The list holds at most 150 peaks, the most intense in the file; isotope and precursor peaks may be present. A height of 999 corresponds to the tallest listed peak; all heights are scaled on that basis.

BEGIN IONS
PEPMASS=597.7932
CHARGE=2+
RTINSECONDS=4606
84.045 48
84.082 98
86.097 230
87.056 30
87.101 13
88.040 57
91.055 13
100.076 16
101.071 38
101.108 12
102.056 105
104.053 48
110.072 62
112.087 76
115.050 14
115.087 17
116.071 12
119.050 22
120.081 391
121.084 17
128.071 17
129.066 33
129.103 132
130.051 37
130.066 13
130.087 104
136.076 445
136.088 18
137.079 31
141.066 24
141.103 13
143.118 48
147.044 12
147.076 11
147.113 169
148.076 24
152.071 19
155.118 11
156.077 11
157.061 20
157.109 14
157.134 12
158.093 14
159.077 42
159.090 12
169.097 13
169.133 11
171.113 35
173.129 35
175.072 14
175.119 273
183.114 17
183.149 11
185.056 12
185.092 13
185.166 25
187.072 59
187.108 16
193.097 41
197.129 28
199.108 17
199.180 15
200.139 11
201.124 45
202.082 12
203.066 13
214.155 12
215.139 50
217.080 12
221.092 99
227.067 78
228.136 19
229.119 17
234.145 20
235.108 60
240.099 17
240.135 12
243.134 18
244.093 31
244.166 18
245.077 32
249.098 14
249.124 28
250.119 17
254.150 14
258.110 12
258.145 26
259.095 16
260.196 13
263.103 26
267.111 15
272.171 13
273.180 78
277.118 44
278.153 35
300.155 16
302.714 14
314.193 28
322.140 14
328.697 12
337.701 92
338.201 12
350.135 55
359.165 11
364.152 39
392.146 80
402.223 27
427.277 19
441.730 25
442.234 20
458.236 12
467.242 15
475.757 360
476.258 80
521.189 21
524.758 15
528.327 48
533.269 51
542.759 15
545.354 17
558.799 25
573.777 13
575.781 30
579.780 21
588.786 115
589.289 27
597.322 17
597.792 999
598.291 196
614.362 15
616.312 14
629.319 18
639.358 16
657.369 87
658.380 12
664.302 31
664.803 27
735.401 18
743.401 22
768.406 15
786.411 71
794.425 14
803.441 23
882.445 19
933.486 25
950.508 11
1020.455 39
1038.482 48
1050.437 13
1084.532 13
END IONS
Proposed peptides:
  (+42.01)-SDFEETIRR [0.99]
Elemental formula: C50H79N15O19
Matched intensity: 58%
Backbone bonds with an ion: 6 of 8
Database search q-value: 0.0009
From protein: Dynein light chain roadblock (dyrb-1, Q22752)
Organism: Caenorhabditis elegans
Observed mass: 1193.572 Da
Peak assignments:
- 84.045: immonium E-18
- 86.097: immonium L/I
- 87.101: immonium L/I M+1
- 88.040: immonium D
- 102.056: a1
- 112.087: immonium R-17
- 120.081: immonium F
- 121.084: immonium F M+1
- 130.051: b1
- 157.109: y1-18
- 158.093: y1-17
- 175.119: y1
- 197.129: internal TI-18
- 215.139: internal TI
- 217.080: a2
- 227.067: b2-18
- 235.108: internal DF-28
- 245.077: b2
- 249.124: internal FE-28
- 259.095: internal EE
- 263.103: internal DF
- 273.180: y4^2
- 277.118: internal FE
- 314.193: y2-17
- 328.697: y5-18^2
- 337.701: y5^2
- 338.201: y5^2 M+1
- 364.152: a3
- 392.146: b3
- 402.223: y6^2
- 427.277: y3-17
- 467.242: y7-17^2
- 475.757: y7^2
- 476.258: y7^2 M+1
- 521.189: b4
- 524.758: y8-17^2
- 528.327: y4-17
- 533.269: y8^2
- 545.354: y4
- 588.786: parent-18^2
- 589.289: parent-18^2 M+1
- 597.792: parent^2
- 598.291: parent^2 M+1
- 657.369: y5-17
- 786.411: y6-17
- 803.441: y6
- 933.486: y7-17
- 950.508: y7

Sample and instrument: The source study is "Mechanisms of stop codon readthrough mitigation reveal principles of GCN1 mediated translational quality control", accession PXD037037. Organisms in this study: Caenorhabditis elegans and Homo sapiens. Protease for the digest: trypsin. Which instrument and fragmentation? Q Exactive HF and HCD.